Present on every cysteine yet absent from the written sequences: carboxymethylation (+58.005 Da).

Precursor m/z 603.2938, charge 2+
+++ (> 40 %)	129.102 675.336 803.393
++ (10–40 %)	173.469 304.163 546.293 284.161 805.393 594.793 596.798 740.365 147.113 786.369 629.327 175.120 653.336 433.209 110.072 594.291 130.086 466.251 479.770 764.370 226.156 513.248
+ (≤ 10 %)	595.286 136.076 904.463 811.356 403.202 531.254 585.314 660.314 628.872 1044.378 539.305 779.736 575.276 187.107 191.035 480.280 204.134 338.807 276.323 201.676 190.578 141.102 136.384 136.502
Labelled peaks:
175.120,y(1)
304.163,y(2)
433.209,y(3)
546.293,y(4)
675.336,y(5)
803.393,y(6)
466.251,y(7)++
403.202,b(3)
531.254,b(4)
660.314,b(5)
786.369,y(6)-NH3
513.248,b(4)-H2O
594.291,prec-H2O++
594.793,prec-NH3++
136.076,immonium Y
Peptide call: (pyro)-QYKQEIEER
Reliability: secure, 99%
Could also be: n/a
Modifications: cyclisation to pyroglutamate on the N-terminus | Intensity explained: 38% | Cleavages seen: 7 of 8 | Source protein: Ankyrin repeat domain-containing protein 26 (ANKRD26, Q9UPS8) | Neutral mass: 1204.573 Da

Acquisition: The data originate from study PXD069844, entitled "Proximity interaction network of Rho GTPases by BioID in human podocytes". organism=Homo sapiens. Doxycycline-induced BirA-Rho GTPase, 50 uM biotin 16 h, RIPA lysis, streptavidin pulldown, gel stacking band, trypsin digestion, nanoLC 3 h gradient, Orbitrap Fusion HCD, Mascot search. The sample: material: immortalized podocytes, streptavidin pulldown; treatment: BioID bait Cdc42; genotype: wild type. Proteolytic enzyme: trypsin. Measurements were performed with Orbitrap Fusion as the instrument.